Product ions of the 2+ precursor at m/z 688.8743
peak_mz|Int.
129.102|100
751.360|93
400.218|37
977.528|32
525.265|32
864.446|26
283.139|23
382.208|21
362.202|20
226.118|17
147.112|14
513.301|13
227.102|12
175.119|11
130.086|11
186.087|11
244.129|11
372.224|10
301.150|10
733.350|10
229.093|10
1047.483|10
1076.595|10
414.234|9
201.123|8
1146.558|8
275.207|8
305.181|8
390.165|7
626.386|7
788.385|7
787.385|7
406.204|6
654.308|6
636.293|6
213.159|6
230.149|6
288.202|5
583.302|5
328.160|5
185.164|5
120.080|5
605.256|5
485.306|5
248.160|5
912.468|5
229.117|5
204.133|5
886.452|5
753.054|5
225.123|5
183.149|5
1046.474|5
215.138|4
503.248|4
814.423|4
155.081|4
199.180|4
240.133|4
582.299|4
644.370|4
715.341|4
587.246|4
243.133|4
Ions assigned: y1-18 129.10, y1-17 130.09, y1 147.11, VL-28 internal 185.16, VL internal 213.16, PE internal 227.10, y2-18 230.15, DK internal 244.13, y2 248.16, b3-18 283.14, b3 301.15, y3 305.18, y4 362.20, a4 372.22, b4-18 382.21, PEY internal 390.17, b4 400.22, a5 485.31, LPEY internal 503.25, b5 513.30, y5 525.27, PEYGGT internal 605.26, b6 626.39, y6-18 636.29, y6 654.31, y7-18 733.35, y7 751.36, y8 864.45, y9 977.53, y10 1076.60
Candidate: GDKVLLPEYGGTK
Confidence in the match: high
Modifications: none; Precursor error: -0.5 ppm; Protein: 10 kDa heat shock protein, mitochondrial (HSPE1, P61604); Species: Homo sapiens; Observed mass: 1375.734 Da; Residues the ladder does not order: G1-K3

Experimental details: Source organism: Homo sapiens. Recorded for this sample: clinical group: histologically normal; time: fetal; material: testis; extract: basic reversed-phase peptide fractionation; method: basic reversed-phase fractionation, LTQ Orbitrap Elite; fraction: 03. MS/MS fragmentation: HCD.